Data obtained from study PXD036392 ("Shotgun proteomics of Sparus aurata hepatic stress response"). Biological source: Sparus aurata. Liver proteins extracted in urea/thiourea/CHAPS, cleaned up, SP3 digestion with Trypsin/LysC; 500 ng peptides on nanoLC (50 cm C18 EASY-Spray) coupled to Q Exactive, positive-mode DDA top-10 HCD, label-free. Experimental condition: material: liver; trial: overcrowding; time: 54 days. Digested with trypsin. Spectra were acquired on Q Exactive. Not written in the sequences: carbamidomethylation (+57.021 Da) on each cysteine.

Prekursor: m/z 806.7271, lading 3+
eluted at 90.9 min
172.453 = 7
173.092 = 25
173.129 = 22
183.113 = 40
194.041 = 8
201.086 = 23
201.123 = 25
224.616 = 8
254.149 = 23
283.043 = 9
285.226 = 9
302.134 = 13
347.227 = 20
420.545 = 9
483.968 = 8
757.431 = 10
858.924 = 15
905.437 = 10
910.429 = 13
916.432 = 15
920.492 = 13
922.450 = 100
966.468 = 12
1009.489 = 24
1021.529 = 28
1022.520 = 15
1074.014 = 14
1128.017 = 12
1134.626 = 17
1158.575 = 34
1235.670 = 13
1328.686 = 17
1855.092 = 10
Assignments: 347.227 [y3 +SLK], 922.450 [y8], 1021.529 [y9 +V], 1158.575 [y10 +H], 1328.686 [y12 +GL], 858.924 [y16 2+], 916.432 [y17 2+ +D], 1009.489 [y19 2+ +SV], 1074.014 [y20 2+ +E], 201.123 [b2 +VT], 905.437 [y8-NH3], 183.113 [b2-H2O], 254.149 [b3-H2O], 173.129 [a2], 173.092 [int(TA)], 201.086 [int(AE)], 302.134 [int(TAE)]
Candidates, best first:
- VTAESVDSETAGLHVPEYADSLK: 0.90
Calculated monoisotopic mass: 2417.1598 Da
Error: -0.1 ppm
Bonds covered: 10 of 22
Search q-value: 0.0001
Order not shown by the fragments: V1-T2, S5-V6, S8-A11, G12-L13, P16-D20, S21-K23